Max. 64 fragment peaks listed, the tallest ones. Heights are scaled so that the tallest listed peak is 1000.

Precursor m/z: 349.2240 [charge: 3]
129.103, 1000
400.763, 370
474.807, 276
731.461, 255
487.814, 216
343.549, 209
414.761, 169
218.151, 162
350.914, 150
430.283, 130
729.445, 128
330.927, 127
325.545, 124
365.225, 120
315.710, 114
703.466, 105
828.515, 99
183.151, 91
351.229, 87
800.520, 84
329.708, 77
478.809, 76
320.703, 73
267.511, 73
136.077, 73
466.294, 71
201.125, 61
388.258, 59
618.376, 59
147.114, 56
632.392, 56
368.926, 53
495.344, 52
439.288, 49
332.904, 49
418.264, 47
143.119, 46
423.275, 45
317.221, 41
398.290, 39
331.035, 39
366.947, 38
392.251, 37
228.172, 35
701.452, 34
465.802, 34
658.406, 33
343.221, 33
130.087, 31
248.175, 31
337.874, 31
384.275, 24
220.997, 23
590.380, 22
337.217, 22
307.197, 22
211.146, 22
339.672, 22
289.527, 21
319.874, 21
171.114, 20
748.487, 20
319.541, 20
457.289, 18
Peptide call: PLRKYAVKA
Estimated confidence: 0.99
Modified residues: none; Chemical formula: C49H84N14O11; Calculated monoisotopic mass: 1044.6444 Da; Error: +5.5 ppm; Intensity explained: 37%; Backbone bonds with an ion: 7 of 8
Peaks accounted for: 474.81 -> y8++; 343.55 -> precursor-NH3+++; 414.76 -> b7++; 218.15 -> y2; 729.45 -> b6; 365.23 -> b6++; 828.52 -> b7; 183.15 -> a2; 800.52 -> a7; 329.71 -> b5++; 478.81 -> b8++; 320.70 -> b5-H2O++; 136.08 -> imm Y; 466.29 -> y8-NH3++; 201.13 -> y2-NH3; 388.26 -> y4; 495.34 -> b4; 418.26 -> y7++; 317.22 -> y3; 398.29 -> int LRK; 701.45 -> a6; 658.41 -> b5; 343.22 -> precursor-H2O+++; 248.18 -> b4++; 211.15 -> b2

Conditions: Sample from Homo sapiens. Sample conditions: strain: Karpas-1106P; material: cells (cell line); health: primary mediastinal large B-cell lymphoma; extract: HLA class-I bound peptides (W6/32 immunopurification). Keep in mind that nobody digested this sample with a protease before measuring it. The fragmentation method was HCD, and the measurements were made on Q Exactive.